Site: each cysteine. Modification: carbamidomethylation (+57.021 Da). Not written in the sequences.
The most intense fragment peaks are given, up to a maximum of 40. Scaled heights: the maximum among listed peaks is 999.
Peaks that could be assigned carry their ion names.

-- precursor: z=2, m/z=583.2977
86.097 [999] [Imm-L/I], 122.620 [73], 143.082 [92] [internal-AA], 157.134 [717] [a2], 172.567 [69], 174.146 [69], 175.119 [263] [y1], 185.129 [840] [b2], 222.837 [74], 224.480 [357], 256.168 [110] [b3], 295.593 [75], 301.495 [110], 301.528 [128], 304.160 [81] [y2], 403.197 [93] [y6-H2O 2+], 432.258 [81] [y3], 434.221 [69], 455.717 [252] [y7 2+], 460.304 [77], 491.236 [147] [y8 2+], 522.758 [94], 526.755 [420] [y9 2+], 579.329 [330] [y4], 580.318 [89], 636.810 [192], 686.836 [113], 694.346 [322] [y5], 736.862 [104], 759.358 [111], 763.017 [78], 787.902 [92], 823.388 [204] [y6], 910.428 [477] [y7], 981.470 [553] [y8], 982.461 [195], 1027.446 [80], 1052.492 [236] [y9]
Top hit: IAASEDFKER
ID confidence: 0.99
Mods: none; Elemental formula: C50H80N14O18; Monoisotopic mass: 1164.5775 Da; Matched intensity: 73%; Backbone bonds with an ion: 9 of 9; Residues the ladder does not order: none

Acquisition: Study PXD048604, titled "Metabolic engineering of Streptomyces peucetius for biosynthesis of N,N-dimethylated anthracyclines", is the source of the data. Biological source: Streptomyces peucetius subsp. caesius. Digestion was done with trypsin. Note that the data were acquired on Q Exactive HF with HCD fragmentation.